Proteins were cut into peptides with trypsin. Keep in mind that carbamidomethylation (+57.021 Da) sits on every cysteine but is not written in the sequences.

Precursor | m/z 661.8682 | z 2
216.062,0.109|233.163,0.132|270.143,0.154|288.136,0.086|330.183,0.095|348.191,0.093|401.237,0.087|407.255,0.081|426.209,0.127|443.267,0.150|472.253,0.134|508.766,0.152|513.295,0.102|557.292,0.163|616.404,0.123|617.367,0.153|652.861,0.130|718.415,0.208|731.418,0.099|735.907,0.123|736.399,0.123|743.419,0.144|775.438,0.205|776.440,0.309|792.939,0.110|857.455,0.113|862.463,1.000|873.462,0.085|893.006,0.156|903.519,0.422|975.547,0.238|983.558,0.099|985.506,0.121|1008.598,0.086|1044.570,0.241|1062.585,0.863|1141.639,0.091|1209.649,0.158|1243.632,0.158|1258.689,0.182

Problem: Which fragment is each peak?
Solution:
m/z 233.16: a2
m/z 330.18: b3-H2O
m/z 348.19: b3
m/z 443.27: b4-H2O
m/z 617.37: y5
m/z 652.86: p-H2O++
m/z 718.42: y6
m/z 775.44: y7
m/z 862.46: y8
m/z 975.55: y9
m/z 1044.57: y10-H2O
m/z 1062.59: y10
m/z 1209.65: y11

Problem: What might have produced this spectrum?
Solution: IFSLSGTLETVR [high, 99%]

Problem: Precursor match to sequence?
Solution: That is an error of -1.8 ppm, since the calculated m/z is 661.8694.

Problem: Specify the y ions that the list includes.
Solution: y5, y6, y7, y8, y9, y10 and y11.

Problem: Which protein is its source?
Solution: Polymerase delta-interacting protein 2 (POLDIP2, Q9Y2S7), residues 286 to 297.

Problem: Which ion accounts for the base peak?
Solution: The signal at m/z 862.463 corresponds to y8, namely the last 8 residues (SGTLETVR), charge 1+.